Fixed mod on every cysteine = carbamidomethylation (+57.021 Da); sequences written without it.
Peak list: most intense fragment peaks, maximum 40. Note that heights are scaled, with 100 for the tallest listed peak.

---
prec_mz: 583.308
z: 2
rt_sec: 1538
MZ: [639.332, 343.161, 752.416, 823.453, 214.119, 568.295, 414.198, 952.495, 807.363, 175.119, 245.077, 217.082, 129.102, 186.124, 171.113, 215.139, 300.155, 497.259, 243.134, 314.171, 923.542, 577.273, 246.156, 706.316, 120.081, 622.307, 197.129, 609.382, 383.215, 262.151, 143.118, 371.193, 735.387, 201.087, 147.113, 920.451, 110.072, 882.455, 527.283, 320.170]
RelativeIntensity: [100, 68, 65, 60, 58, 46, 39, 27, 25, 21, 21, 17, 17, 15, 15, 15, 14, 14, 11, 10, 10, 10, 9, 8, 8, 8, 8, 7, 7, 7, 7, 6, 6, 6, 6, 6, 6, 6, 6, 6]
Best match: (carb)-GLEALAANHAR (probable, 90%)
Modified residues: carbamylation on the N-terminus
Calculated monoisotopic mass: 1164.6000 Da
Backbone bonds with an ion: 9 of 10
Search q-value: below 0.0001
Organism: Mus musculus
Order not fixed by the main ion series: G1-L2
Fragment annotation:
| m/z | ion |
|---|---|
| 110.07 | imm H |
| 175.12 | y1+ |
| 186.12 | a2+ |
| 201.09 | int. EA |
| 214.12 | b2+ |
| 215.14 | int. LE-CO |
| 243.13 | int. LE |
| 246.16 | y2+ |
| 314.17 | int. LEA |
| 320.17 | y6++ |
| 343.16 | b3+ |
| 383.22 | y3+ |
| 414.20 | b4+ |
| 497.26 | y4+ |
| 527.28 | b5+ |
| 568.30 | y5+ |
| 622.31 | y6-NH3+ |
| 639.33 | y6+ |
| 735.39 | y7-NH3+ |
| 752.42 | y7+ |
| 823.45 | y8+ |
| 920.45 | b9+ |
| 952.50 | y9+ |

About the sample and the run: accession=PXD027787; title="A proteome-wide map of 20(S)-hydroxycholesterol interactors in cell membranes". Sample source (organism): Mus musculus. Biotinylated probe pulldowns from NIH3T3 cell lysates; on-bead reduction, alkylation and trypsin digestion; C18 stage-tip desalting; TMT6/TMT10 labelling or label-free; Orbitrap Eclipse with real-time search and Q Exactive HF. The sample: strain: NIH3T3; material: cell lysate; extract: biotinylated 20(S)-hydroxycholesterol probe pulldown. The peptides come from proteins digested with trypsin. MS/MS fragmentation: HCD.